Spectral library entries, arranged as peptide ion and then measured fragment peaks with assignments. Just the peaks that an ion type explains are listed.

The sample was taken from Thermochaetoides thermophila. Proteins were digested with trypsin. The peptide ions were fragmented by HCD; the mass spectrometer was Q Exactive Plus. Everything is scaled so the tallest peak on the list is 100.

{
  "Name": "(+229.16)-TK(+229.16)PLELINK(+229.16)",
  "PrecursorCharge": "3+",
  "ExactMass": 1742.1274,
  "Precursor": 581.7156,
  "mz_values": [230.170,331.217,344.740,376.275,449.809,490.318,514.330,570.873,575.712,576.044,603.401,627.416,684.437,688.475,706.964,716.487,845.530,1027.655,1055.665,1140.740,1253.821],
  "intensity_values": [68.1,11.6,43.5,35.0,16.4,81.3,100.0,81.7,32.1,39.2,52.9,43.0,18.0,13.9,20.4,40.1,19.0,11.9,40.3,11.2,7.4],
  "annotation": ["intact tag","b1","b2 2+","y1","b4 2+","y2","b5 2+","b6 2+","precursor-H2O 3+","precursor-NH3 3+","y3","b7 2+","b8 2+","b2","y8 2+","y4","y5","b5","y7","b6","b7"]
}
Confidence: 0.99

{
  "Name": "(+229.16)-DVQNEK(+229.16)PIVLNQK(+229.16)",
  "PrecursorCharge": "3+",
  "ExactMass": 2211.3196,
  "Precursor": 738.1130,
  "mz_values": [230.169,345.196,376.274,444.264,504.333,572.322,586.836,618.375,635.363,686.365,691.904,699.465,731.460,732.107,732.440,741.438,797.982,815.408,821.009,830.528,855.003,855.501,885.043,919.032,934.569,1040.664,1172.666],
  "intensity_values": [100.0,27.9,24.5,14.2,17.5,13.6,66.5,34.9,11.0,8.7,41.1,21.9,42.5,12.4,53.8,47.3,21.2,32.0,8.7,33.8,15.4,18.7,12.0,11.2,17.1,78.3,9.2],
  "annotation": ["intact tag","b1","y1","b2","y2","b3","b6 2+","y3","b7 2+","b4","b8 2+","y8 2+","y4","precursor-H2O 3+","precursor-NH3 3+","b9 2+","b10 2+","b5","y10 2+","y5","b11 2+","b11 2+ M+1","y11 2+","b12 2+","y12 2+","y7","b6"]
}
Confidence: 0.99

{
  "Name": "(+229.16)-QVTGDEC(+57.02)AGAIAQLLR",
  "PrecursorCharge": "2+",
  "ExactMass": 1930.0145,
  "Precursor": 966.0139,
  "mz_values": [175.119,230.170,271.176,330.233,358.228,429.301,457.296,530.347,558.342,600.381,713.463,730.394,841.525,859.434,912.560,957.002,957.504,1019.469,1072.590,1147.519,1183.617,1201.634,1218.558,1331.639,1332.645,1373.683,1474.727,1530.749,1573.797,1643.835],
  "intensity_values": [46.7,96.1,7.4,25.7,100.0,11.9,45.9,6.3,29.3,14.1,8.8,60.8,12.4,19.1,13.2,17.2,92.2,14.9,19.0,15.1,6.9,63.1,31.4,14.0,16.3,24.8,60.8,9.9,44.2,6.4],
  "annotation": ["y1","intact tag","y2-NH3","a1","b1","a2","b2","a3","b3","y5","y6","b5","y8","b6","y9","precursor-H2O 2+","precursor-NH3 2+","b7","y10","b9","y11-H2O","y11","b10","b11","b11 M+1","y13","y14","b13","y15","b14"]
}
Confidence: 0.99

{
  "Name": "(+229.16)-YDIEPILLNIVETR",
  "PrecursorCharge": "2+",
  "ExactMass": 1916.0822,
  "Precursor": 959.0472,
  "mz_values": [175.119,183.148,211.143,230.169,276.165,365.237,393.232,504.276,508.259,621.346,722.392,731.407,750.385,844.486,847.445,950.043,1073.599,1167.705,1186.684,1296.751,1300.733,1409.838,1524.856],
  "intensity_values": [16.7,8.7,10.4,65.5,38.0,9.0,22.4,8.5,100.0,30.4,20.4,10.5,92.9,11.8,7.4,9.8,26.0,98.0,14.7,37.5,14.8,46.4,29.1],
  "annotation": ["y1","int PI-CO","int PI","intact tag","y2","a1","b1","y4","b2","b3","a4","y6","b4","y7","b5","precursor-H2O 2+","b7","y10","b8","y11","b9","y12","y13"]
}
Confidence: 0.99

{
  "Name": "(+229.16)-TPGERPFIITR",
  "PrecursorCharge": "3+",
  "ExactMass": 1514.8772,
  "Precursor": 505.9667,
  "mz_values": [112.087,120.080,158.092,175.119,230.170,259.139,331.217,373.730,385.721,389.250,443.268,451.782,485.292,502.334,507.782,564.324,584.827,586.336,593.339,614.331,620.865,649.398,662.382,671.389,746.456,753.408],
  "intensity_values": [14.9,14.4,13.4,64.3,93.2,12.6,33.2,10.5,49.3,15.0,9.5,12.1,19.9,24.0,19.2,36.2,13.6,12.1,47.7,23.8,28.7,25.0,11.8,24.8,100.0,20.5],
  "annotation": ["imm(R-NH3)","imm(F)","y1-NH3","y1","intact tag","y2-NH3","b1","y6 2+","b5 2+","y3","y7-NH3 2+","y7 2+","b3","y4","b7 2+","b8 2+","y10-NH3 2+","a4","y10 2+","b4","b9 2+","y5","b10-H2O 2+","b10 2+","y6","b5-NH3"]
}
Confidence: 0.99